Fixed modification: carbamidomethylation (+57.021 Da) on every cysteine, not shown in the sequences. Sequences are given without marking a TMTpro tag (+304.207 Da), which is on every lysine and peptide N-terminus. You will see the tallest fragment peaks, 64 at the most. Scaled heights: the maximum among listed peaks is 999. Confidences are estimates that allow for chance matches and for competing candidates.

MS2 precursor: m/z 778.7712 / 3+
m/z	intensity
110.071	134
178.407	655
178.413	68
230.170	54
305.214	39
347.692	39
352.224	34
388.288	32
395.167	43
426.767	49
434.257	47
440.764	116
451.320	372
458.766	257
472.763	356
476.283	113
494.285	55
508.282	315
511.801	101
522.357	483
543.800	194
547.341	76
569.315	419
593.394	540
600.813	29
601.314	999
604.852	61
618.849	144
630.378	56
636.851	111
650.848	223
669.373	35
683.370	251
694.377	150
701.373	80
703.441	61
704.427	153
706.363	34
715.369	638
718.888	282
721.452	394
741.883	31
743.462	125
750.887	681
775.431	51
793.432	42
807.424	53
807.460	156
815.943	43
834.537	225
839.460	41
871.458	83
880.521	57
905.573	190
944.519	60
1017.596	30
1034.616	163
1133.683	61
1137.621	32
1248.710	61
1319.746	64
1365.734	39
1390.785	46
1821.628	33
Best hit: ELM[+15.9949]LHAADVEALQAAK
Certainty: 0.99
Formula: C90[13C]14H174N22[15N]4O31S | Calculated mass: 2333.2910 Da | Source protein: Nucleoprotein TPR (TPR, P12270) | Location: 1085-1100 | Residues the ladder does not order: none
Ion assignments: y1 = 451.320, y2 = 522.357, y3 = 593.394, y4 = 721.452, y5 = 834.537, y6 = 905.573, y7 = 1034.616, y8 = 1133.683, y9 = 1248.710, y10 = 1319.746, y11 = 1390.785, b1 = 434.257, b2 = 547.341, b3 = 694.377, b4 = 807.460, b5 = 944.519, b5 2+ = 472.763, b6 2+ = 508.282, b7 2+ = 543.800, b8 2+ = 601.314, b9 2+ = 650.848, b10 2+ = 715.369, b11 2+ = 750.887, b12 2+ = 807.424, b13 2+ = 871.458, y4-H2O = 703.441, y4-NH3 = 704.427, y7-NH3 = 1017.596, b3-CH4SO = 630.378, b4-CH4SO = 743.462, b5-CH4SO = 880.521, b8-CH4SO = 1137.621, b10-CH4SO = 1365.734, b10-H2O 2+ = 706.363, b11-H2O 2+ = 741.883, int HAAD = 395.167, immonium H = 110.071, intact tag = 305.214

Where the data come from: The sample was prepared from Homo sapiens. Sample details: strain: HCT116; material: cell lysate; extract: soluble fraction after 48-58 °C heat gradient; multiplexed treatments: water control, O-acetyl-ADP-ribose, ADP-ribose, nicotinamide, NAD, AMP (1 mM each). The proteins underwent trypsin digestion. Precursors were fragmented using HCD; instrument: Orbitrap Fusion Lumos.